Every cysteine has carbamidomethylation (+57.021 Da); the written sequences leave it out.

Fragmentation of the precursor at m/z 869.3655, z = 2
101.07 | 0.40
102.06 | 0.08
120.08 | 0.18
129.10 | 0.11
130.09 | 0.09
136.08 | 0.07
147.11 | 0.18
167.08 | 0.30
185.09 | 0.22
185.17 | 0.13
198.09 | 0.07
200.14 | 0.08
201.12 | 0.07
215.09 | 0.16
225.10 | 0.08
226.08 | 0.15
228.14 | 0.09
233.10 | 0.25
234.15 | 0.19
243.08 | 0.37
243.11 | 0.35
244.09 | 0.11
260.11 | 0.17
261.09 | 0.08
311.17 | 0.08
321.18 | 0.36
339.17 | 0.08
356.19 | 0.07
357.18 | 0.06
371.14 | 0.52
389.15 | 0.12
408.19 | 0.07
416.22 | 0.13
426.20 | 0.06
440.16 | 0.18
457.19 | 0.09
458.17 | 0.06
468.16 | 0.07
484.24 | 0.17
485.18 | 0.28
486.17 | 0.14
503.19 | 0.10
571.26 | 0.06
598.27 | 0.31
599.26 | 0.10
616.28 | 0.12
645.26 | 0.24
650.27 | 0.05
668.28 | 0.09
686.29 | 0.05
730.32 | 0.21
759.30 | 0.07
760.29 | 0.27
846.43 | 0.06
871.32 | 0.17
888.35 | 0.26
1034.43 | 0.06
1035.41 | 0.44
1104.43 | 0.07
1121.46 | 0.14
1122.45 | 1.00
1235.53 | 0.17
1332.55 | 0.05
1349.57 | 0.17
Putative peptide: EMQNLSFQ[Deamidated]DCYSSK
Chance of being right: 99%
Not ruled out: none in contention
Mods: deamidation on Q8
Formula: C72H108N18O28S2
Matched intensity: 71%
Cleavages seen: 11 of 13
Organism: Homo sapiens
Fragment assignments: 147.11 y1+, 234.15 y2+, 321.18 y3+, 484.24 y4+, 759.30 y6+, 888.35 y7+, 1035.41 y8+, 1122.45 y9+, 1235.53 y10+, 1349.57 y11+, 261.09 b2+, 389.15 b3+, 503.19 b4+, 616.28 b5+, 129.10 y1-H2O+, 130.09 y1-NH3+, 871.32 y7-NH3+, 1104.43 y9-H2O+, 1332.55 y11-NH3+, 730.32 y12-H2O++, 243.08 b2-H2O+, 371.14 b3-H2O+, 485.18 b4-H2O+, 486.17 b4-NH3+, 598.27 b5-H2O+, 686.29 b6-NH3+, 102.06 a1+, 233.10 a2+, 200.14 internal NL-CO, 201.12 internal LS, 228.14 internal NL, 243.11 internal QN, 260.11 internal MQ, 356.19 internal QNL, 101.07 immonium Q, 120.08 immonium F, 136.08 immonium Y

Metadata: Origin (species): Homo sapiens. Sample conditions: method: Q Exactive, LC-MS/MS. The protease here was trypsin. Ions fragmented via HCD.